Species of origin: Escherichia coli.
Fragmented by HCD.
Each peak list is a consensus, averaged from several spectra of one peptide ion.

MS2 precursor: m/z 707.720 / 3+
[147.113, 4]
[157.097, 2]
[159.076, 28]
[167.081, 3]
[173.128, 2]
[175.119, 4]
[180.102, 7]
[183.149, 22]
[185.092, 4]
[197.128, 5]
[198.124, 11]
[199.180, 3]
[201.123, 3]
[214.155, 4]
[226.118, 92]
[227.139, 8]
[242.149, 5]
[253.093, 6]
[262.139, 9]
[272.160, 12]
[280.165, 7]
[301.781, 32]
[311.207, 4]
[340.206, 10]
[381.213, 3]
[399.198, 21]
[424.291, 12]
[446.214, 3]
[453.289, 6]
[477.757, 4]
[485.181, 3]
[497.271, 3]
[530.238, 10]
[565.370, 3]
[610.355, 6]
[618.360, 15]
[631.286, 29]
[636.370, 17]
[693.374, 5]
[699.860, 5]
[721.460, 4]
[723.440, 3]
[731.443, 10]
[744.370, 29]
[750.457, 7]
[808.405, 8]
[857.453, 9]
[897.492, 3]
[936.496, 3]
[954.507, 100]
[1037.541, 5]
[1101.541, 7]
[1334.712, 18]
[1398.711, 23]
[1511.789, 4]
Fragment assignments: 147.113 is y1 +K, 262.139 is y2 +D, 399.198 is y3 +H, 530.238 is y4 +M, 631.286 is y5 +T, 744.370 is y6 +I, 857.453 is y7 +L, 954.507 is y8 +P, 477.757 is y8(2+), 1101.541 is y9 +M(+15.99), 1398.711 is y12 +PSL, 699.860 is y12(2+), 1511.789 is y13 +L, 159.076 is b2 +SA, 272.160 is b3 +L, 497.271 is b5 +PQ, 610.355 is b6 +I, 723.440 is b7 +L, 936.496 is y8-H2O, 1037.541 is y9-CH4SO, 1334.712 is y12-CH4SO, 157.097 is internal PS-CO, 167.081 is internal PS-H2O, 173.128 is internal SL-CO, 185.092 is internal PS, 198.124 is internal PQ-CO, 201.123 is internal SL, 214.155 is internal QI-CO, 226.118 is internal PQ, 242.149 is internal QI, 253.093 is internal HD, 485.181 is internal TMHD, 636.370 is internal PQILPS, 693.374 is internal PLITMH
Proposed sequence: SALPQILPSLM(+15.99)PLITMHDK - high
Mods: oxidation on M11 | Monoisotopic mass: 2120.1374 Da | Backbone bonds with an ion: 14 of 18 | Order taken from the database: S1-A2, P4-Q5, P8-L10